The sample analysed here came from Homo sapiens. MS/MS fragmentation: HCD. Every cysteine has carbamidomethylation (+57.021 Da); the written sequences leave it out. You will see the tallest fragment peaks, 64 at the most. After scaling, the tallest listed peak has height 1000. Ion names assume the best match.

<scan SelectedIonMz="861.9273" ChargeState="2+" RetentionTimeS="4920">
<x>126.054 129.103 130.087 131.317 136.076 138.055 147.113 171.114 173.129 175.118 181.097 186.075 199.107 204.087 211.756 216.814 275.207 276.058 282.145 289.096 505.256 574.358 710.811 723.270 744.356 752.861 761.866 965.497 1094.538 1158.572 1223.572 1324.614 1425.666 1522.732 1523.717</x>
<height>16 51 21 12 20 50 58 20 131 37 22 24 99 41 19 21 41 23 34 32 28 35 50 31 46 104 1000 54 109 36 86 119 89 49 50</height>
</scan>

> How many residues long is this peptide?
Residues: 15.

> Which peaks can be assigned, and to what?
y1 +K (147.113) | y2 +K (275.207) | y5 +DAI (574.358) | y8 +FED (965.497) | y9 +E (1094.538) | y10 +E (1223.572) | y11 +T (1324.614) | y12 +T (1425.666) | y13 +P (1522.732) | y13^2 (761.866) | y1-18 (129.103) | y1-17 (130.087) | y13-18^2 (752.861) | a2 (173.129) | internal PT-28 (171.114) | internal PT-18 (181.097) | internal PT (199.107)

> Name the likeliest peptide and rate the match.
- SLPTTEEFEDDAIKK, probability 99%

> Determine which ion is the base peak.
m/z 761.866 is labelled y13^2, which refers to the last 13 residues (PTTEEFEDDAIKK), charge 2+.